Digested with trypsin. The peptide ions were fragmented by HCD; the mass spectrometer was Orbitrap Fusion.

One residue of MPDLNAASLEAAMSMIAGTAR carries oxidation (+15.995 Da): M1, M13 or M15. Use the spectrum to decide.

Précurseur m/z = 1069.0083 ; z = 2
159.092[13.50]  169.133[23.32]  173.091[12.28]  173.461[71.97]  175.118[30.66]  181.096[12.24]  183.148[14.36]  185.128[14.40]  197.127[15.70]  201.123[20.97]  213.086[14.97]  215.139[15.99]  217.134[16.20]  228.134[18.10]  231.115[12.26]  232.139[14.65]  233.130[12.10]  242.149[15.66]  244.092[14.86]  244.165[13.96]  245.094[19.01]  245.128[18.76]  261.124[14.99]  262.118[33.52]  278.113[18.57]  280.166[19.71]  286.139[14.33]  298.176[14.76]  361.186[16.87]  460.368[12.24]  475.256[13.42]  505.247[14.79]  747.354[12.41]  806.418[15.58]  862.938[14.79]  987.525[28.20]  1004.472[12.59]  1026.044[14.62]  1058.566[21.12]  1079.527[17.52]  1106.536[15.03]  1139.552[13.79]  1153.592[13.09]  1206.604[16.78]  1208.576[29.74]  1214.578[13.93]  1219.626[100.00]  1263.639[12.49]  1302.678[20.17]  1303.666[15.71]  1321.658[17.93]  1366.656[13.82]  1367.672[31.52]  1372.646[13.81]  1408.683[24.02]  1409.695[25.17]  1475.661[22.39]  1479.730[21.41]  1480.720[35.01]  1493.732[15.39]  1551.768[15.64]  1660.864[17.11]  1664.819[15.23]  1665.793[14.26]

The assignment to M1 agrees with y12 at 1208.576, y14 at 1408.683 and y15 at 1479.730, while the assignment to M13 does not. Agreement with y12 at 1208.576, y14 at 1408.683 and y15 at 1479.730 is found for M1 but not for M15. The location is M1: M(ox)PDLNAASLEAAMSMIAGTAR.

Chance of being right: 0.99
Annotation: y1 at 175.118 | y5 at 475.256 | y8 at 806.418 | y11 at 1079.527 | y12 at 1208.576 | y13 at 1321.658 | y14 at 1408.683 | y15 at 1479.730 | y17 at 1664.819 | b2 at 245.094 | y13-H2O at 1303.666 | b2-CH4SO at 181.096 | y14 M+1 at 1409.695